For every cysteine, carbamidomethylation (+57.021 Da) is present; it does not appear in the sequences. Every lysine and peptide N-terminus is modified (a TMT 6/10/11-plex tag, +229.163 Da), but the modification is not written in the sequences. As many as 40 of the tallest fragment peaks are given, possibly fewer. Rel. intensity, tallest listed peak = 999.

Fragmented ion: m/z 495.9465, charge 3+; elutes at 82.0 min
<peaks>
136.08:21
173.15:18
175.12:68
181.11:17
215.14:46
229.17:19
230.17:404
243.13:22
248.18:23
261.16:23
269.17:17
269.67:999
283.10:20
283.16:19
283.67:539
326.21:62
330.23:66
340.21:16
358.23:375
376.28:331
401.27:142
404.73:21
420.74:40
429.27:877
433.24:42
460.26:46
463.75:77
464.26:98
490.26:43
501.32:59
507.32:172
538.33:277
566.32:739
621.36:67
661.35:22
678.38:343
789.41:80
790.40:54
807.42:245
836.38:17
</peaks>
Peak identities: 376.28 -> y1 +K, 507.32 -> y2 +M, 621.36 -> y3 +N, 678.38 -> y4 +G, 807.42 -> y5 +E, 358.23 -> b1 +Q, 429.27 -> b2 +A, 566.32 -> b3 +H, 283.67 -> b3^2, 340.21 -> b4^2 +I, 404.73 -> b5^2 +E, 433.24 -> b6^2 +G, 490.26 -> b7^2 +N, 661.35 -> y4-NH3, 789.41 -> y5-H2O, 790.40 -> y5-NH3, 330.23 -> a1, 401.27 -> a2, 538.33 -> a3, 215.14 -> IE-CO internal, 243.13 -> IE internal, 230.17 -> intact tag
What it could be:
* QAHIEGNMK - confident, 99%
PTMs: only the fixed ones
Molecular formula: C58[13C]8H110N16[15N]2O18S
Calculated monoisotopic mass: 1484.8175 Da
Matched intensity: 75%
Backbone bonds with an ion: 8 of 8
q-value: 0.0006
Protein's organism: Homo sapiens
Measured neutral mass: 1484.818 Da
Order taken from the database: none

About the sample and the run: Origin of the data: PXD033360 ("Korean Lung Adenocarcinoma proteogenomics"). The material is from Homo sapiens. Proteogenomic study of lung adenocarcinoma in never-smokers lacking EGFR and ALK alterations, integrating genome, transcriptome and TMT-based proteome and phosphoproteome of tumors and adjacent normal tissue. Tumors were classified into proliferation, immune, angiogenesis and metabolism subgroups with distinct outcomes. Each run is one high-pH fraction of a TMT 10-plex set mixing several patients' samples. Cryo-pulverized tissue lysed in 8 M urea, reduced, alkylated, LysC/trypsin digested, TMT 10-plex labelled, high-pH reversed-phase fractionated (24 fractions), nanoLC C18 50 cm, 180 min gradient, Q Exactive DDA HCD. Digestion protease: trypsin. Instrument = Q Exactive; fragmentation = HCD.